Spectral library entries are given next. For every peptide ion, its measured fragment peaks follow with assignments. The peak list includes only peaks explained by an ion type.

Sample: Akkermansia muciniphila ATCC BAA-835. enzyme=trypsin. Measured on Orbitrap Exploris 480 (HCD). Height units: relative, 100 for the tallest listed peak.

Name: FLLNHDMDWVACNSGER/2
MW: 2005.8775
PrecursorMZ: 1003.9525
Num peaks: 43
110.071 22 imm(H)
120.081 15 imm(F)
175.119 20 y1+
224.115 5 int NH-CO
233.165 33 a2+
252.107 11 int NH
253.094 9 int HD
261.160 52 b2+
361.188 7 y3+
367.135 11 int NHD
374.242 11 b3+
448.214 10 y4+
480.219 7 int LNHD
488.285 10 b4+
499.161 8 int HDMD
562.254 11 y5+
597.353 24 a5+
625.347 24 b5+
665.265 29 y6+
736.303 86 y7+
740.371 33 b6+
760.306 76 y13++
808.820 10 y14-NH3++
817.327 55 y14++
835.372 55 y8+
865.352 20 y15-NH3++
871.409 12 b7+
873.872 50 y15++
930.411 14 y16++
969.419 9 b8-NH3+
986.437 52 b8+
994.947 27 p-H2O++
995.436 100 p-NH3++
1021.454 89 y9+
1136.476 47 y10+
1172.524 11 b9+
1267.521 63 y11+
1271.581 19 b10+
1342.624 9 b11+
1382.547 86 y12+
1519.611 39 y13+
1633.645 23 y14+
1746.741 5 y15+
Est. probability: 0.99

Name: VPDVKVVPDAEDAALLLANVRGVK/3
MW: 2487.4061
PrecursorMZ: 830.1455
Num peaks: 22
129.102 100 y1-H2O+
147.113 19 y1+
169.134 17 a2+
312.155 33 b3+
411.225 19 b4+
539.320 23 b5+
632.824 48 b12++
638.388 45 b6+
668.343 47 b13++
703.861 54 b14++
737.455 39 b7+
743.454 65 y7+
760.405 17 b15++
797.126 22 y23+++
797.458 36 y23+++ 13C
824.471 27 p-NH3+++
856.538 90 y8+
876.493 86 y17++
926.022 35 y18++
969.627 64 y9+
1039.603 29 y20++
1082.699 27 y10+
Est. probability: 0.99